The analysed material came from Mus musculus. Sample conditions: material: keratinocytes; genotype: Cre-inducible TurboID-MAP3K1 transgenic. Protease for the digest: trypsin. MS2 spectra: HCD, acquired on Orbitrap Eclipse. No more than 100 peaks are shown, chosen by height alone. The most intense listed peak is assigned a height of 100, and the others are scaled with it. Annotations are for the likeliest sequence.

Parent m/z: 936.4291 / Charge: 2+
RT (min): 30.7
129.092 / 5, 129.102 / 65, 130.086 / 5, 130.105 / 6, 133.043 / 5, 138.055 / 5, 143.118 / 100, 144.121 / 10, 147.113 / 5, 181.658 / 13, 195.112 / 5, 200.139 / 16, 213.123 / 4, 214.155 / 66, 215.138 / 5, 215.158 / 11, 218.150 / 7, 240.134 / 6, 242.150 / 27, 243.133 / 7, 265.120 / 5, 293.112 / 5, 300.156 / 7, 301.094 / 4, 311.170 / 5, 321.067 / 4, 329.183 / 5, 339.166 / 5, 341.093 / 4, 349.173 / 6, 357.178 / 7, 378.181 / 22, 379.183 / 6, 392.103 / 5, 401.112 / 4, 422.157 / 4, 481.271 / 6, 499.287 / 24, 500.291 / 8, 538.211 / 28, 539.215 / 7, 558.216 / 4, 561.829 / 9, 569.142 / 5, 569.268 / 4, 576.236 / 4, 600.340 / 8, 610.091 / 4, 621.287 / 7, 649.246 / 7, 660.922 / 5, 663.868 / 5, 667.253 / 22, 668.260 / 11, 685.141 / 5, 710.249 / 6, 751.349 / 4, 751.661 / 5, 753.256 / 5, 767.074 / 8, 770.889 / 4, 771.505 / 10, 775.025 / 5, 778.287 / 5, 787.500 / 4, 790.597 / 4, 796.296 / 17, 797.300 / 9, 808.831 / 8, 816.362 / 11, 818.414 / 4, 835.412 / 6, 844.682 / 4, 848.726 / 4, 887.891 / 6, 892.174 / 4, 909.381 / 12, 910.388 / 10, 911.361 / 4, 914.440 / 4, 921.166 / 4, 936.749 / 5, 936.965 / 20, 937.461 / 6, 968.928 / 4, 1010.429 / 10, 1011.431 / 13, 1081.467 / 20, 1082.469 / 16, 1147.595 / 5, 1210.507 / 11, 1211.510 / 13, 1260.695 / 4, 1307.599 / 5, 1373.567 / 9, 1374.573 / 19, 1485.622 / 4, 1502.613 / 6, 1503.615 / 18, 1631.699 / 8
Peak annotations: 143.12 [a1]; 214.16 [a2]; 129.10 [y1-H2O]; 538.21 [y4]; 242.15 [b2]; 499.29 [b4]; 378.18 [y3]; 667.25 [y5]; 1081.47 [y9]; 796.30 [y6]; 200.14 [y2-H2O]; 1082.47 [y9 13C]; 1211.51 [y10 13C]; 909.38 [y7]; 668.26 [y5 13C]; 215.16 [a2 13C]; 1210.51 [y10]; 1010.43 [y8]; 144.12 [a1 13C]; 910.39 [y7 13C]; 797.30 [y6 13C]; 1373.57 [y11]; 500.29 [b4 13C]; 649.25 [y5-H2O]; 539.22 [y4 13C]; 243.13 [internal-LE]; 218.15 [y2]; 1502.61 [y12]; 379.18 [y3 13C]; 130.11 [y1-H2O 13C]; 311.17 [internal-AKE-H2O]; 147.11 [y1]; 133.04 [C(cam) immonium]; 130.09 [y1-NH3]; 329.18 [internal-AKE]; 778.29 [y6-H2O]; 392.10 [internal-C(+57.02)C(+57.02)A]; 265.12 [internal-EY-CO]; 293.11 [internal-EY]; 215.14 [internal-TL]; 422.16 [internal-EYE]; 321.07 [internal-C(+57.02)C(+57.02)]
Suggested sequence: (+57.02)-LAKEYEATLEEC(+57.02)C(+57.02)AK
Confidence: moderate, 75%
Competing matches: none of these (very low, 25%)
Neutral mass: 1870.844 Da